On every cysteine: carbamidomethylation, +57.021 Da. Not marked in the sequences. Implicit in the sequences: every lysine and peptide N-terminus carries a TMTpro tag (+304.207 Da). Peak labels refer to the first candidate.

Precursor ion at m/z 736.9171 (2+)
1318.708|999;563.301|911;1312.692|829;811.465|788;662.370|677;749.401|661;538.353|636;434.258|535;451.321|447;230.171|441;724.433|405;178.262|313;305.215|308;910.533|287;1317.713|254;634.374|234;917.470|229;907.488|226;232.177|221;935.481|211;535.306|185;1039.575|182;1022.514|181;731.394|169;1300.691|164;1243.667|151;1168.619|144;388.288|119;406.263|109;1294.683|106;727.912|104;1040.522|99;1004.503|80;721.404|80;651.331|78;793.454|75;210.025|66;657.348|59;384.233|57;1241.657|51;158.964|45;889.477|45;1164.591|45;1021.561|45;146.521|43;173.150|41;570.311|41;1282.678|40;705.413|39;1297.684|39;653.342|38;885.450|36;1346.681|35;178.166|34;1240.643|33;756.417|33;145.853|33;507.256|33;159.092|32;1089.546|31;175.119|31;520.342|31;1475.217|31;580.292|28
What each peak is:
451.321 → y1+
538.353 → y2+
724.433 → y3+
811.465 → y4+
910.533 → y5+
1039.575 → y6+
434.258 → b1+
563.301 → b2+
662.370 → b3+
749.401 → b4+
935.481 → b5+
1022.514 → b6+
520.342 → y2-H2O+
793.454 → y4-H2O+
1021.561 → y6-H2O+
731.394 → b4-H2O+
917.470 → b5-H2O+
1004.503 → b6-H2O+
406.263 → a1+
535.306 → a2+
634.374 → a3+
721.404 → a4+
907.488 → a5+
727.912 → parent-H2O++
159.092 → imm(W)
305.215 → cleaved tag
Possible peptides:
#1 EEVSWSK (99%)
Modifications: only the fixed ones; Molecular formula: C54[13C]14H107N11[15N]4O20; Mass error: +1.9 ppm; Observed mass: 1471.820 Da

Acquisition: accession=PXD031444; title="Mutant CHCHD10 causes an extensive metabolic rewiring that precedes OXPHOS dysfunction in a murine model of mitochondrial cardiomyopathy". Sample source (organism): Mus musculus. The sample was digested using trypsin. Mass spectrometer Orbitrap Fusion Lumos, fragmentation HCD.